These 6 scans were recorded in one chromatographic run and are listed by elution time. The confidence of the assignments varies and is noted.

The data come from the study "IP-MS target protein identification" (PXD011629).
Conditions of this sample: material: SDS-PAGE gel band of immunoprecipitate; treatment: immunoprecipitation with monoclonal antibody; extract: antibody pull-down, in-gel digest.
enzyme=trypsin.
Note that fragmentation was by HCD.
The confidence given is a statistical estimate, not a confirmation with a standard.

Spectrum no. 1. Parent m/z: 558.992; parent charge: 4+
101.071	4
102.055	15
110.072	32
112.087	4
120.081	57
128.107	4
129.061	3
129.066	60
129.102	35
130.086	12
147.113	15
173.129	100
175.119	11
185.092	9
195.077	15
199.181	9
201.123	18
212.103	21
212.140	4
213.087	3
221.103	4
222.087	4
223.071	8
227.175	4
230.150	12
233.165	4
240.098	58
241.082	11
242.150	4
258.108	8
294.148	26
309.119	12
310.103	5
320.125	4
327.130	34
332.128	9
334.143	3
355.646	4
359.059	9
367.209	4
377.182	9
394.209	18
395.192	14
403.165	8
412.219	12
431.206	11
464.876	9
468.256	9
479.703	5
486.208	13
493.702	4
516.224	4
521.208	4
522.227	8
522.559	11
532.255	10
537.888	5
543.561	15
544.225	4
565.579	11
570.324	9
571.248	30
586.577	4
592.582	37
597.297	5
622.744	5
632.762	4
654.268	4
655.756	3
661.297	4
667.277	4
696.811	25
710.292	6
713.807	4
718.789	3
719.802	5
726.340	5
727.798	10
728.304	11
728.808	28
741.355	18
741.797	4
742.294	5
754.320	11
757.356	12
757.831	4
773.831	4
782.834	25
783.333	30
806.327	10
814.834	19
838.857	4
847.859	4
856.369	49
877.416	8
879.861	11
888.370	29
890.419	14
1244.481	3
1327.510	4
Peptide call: EQSIFGDHRDEEEETHM[Oxidation]K, probability 99%
Calculated mass: 2231.9389 Da
Species: Homo sapiens
Stretches of unproven order: E1-Q2, S3-I4, G6-D7, H8-E13
Fragment assignments: 147.113 is y1, 294.148 is y2, 431.206 is y3, 532.255 is y4, 661.297 is y5, 221.103 is y5 3+, 728.808 is y11 2+, 486.208 is y11 3+, 814.834 is y13 2+, 543.561 is y13 3+, 888.370 is y14 2+, 592.582 is y14 3+, 258.108 is b2, 129.102 is y1-H2O, 130.086 is y1-NH3, 230.150 is y2-CH4SO, 367.209 is y3-CH4SO, 468.256 is y4-CH4SO, 597.297 is y5-CH4SO, 726.340 is y6-CH4SO, 696.811 is y11-CH4SO 2+, 719.802 is y11-H2O 2+, 782.834 is y13-CH4SO 2+, 806.327 is y13-NH3 2+, 856.369 is y14-CH4SO 2+, 879.861 is y14-NH3 2+, 240.098 is b2-H2O, 241.082 is b2-NH3, 327.130 is b3-H2O, 102.055 is a1, 320.125 is int. FGD, 101.071 is imm. Q, 110.072 is imm. H, 112.087 is imm. R-NH3, 120.081 is imm. F, 783.333 is y13-CH4SO 2+ 13C

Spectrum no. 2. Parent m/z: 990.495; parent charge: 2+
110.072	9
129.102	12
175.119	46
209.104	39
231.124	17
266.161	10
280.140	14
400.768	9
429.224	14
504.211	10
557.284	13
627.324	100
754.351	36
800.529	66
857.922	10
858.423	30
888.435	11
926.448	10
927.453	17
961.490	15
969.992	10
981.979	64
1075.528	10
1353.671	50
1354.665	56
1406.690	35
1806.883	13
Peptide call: KHYQPYAPPRDFAAYR, probability 90%
Calculated mass: 1978.9802 Da
Species: Homo sapiens
Stretches of unproven order: P5-A7, P8-D11, F12-Y15
Fragment assignments: 175.119 is y1, 627.324 is y5, 857.922 is y14 2+, 926.448 is y15 2+, 266.161 is b2, 429.224 is b3, 557.284 is b4, 888.435 is b7, 1353.671 is b11, 1075.528 is y9-NH3, 1406.690 is y12-NH3, 981.979 is p-NH3 2+, 110.072 is imm. H, 1354.665 is b11 13C

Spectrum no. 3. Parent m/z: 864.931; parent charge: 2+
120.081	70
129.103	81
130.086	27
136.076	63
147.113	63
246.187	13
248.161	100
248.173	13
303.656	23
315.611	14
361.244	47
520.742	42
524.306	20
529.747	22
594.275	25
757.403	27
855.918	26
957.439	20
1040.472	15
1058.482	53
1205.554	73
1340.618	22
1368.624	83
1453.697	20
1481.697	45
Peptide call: RGQQQETETFYLTK, probability 90%
Calculated mass: 1727.8479 Da
Species: Homo sapiens
Stretches of unproven order: R1-E8
Fragment assignments: 147.113 is y1, 248.161 is y2, 361.244 is y3, 524.306 is y4, 957.439 is b8, 1058.482 is b9, 529.747 is b9 2+, 1205.554 is b10, 1368.624 is b11, 1481.697 is b12, 129.103 is y1-H2O, 130.086 is y1-NH3, 1040.472 is b9-H2O, 520.742 is b9-H2O 2+, 594.275 is b10-H2O 2+, 1340.618 is a11, 855.918 is p-H2O 2+, 120.081 is imm. F, 136.076 is imm. Y

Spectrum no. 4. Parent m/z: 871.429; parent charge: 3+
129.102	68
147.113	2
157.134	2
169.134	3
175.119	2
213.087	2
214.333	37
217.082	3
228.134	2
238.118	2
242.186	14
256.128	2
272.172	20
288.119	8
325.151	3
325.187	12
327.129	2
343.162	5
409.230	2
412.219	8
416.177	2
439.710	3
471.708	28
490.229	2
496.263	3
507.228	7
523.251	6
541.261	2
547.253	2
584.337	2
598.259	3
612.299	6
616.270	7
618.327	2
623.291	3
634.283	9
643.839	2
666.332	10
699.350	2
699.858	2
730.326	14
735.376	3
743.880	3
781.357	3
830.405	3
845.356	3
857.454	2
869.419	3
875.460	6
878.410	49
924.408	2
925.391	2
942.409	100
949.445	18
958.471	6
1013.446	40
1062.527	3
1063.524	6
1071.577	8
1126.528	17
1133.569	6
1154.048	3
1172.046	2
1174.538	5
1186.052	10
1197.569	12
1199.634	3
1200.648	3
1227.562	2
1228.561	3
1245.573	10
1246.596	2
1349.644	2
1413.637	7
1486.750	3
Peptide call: LKPSASFGSPVQSEALAPDSM[Oxidation]SHPR, probability 99%
Calculated mass: 2611.2701 Da
Species: Homo sapiens
Stretches of unproven order: L1-K2, P3-S6, F7-S9, P10-V11, S20-M21
Fragment assignments: 175.119 is y1, 272.172 is y2, 409.230 is y3, 496.263 is y4, 730.326 is y6, 845.356 is y7, 942.409 is y8, 471.708 is y8 2+, 1013.446 is y9, 507.228 is y9 2+, 1126.528 is y10, 1197.569 is y11, 1413.637 is y13, 869.419 is y16 2+, 1186.052 is y23 2+, 242.186 is b2, 584.337 is b6, 875.460 is b9, 1071.577 is b11, 1199.634 is b12, 643.839 is b13 2+, 1486.750 is b15, 743.880 is b15 2+, 666.332 is y6-CH4SO, 781.357 is y7-CH4SO, 878.410 is y8-CH4SO, 439.710 is y8-CH4SO 2+, 949.445 is y9-CH4SO, 1062.527 is y10-CH4SO, 1133.569 is y11-CH4SO, 1349.644 is y13-CH4SO, 1154.048 is y23-CH4SO 2+, 857.454 is b9-H2O, 699.350 is b14-H2O 2+, 213.087 is int. PD, 217.082 is int. SE, 228.134 is int. VQ, 238.118 is int. PSA-H2O, 256.128 is int. PSA, 288.119 is int. SEA, 325.187 is int. PVQ, 343.162 is int. PSAS, 412.219 is int. SPVQ, 416.177 is int. QSEA, 490.229 is int. PSASF, 541.261 is int. PVQSE, 547.253 is int. PSASFG, 612.299 is int. PVQSEA

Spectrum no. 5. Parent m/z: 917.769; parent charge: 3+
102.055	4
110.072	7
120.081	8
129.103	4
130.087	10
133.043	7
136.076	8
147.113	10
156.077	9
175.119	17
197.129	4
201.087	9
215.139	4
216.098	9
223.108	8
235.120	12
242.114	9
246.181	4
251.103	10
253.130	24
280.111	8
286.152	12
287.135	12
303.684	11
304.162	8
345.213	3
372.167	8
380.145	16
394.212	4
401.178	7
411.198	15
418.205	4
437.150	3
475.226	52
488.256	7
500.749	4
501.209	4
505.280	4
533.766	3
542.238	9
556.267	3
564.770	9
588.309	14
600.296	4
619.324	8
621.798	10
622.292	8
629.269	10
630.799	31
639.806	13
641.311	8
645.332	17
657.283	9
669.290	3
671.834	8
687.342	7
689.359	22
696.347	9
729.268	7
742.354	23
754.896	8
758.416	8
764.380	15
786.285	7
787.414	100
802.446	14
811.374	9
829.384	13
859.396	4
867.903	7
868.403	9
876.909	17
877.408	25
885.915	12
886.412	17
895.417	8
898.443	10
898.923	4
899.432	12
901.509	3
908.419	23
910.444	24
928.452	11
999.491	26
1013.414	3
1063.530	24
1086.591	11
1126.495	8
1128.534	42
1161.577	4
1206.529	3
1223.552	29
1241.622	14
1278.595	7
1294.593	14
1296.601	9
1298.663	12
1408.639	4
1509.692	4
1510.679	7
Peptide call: not identified

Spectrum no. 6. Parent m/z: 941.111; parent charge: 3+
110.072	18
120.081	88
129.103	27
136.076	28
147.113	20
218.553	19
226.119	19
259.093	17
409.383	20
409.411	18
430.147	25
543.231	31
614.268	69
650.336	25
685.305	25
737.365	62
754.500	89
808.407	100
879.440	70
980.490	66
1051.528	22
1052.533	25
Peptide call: no reliable match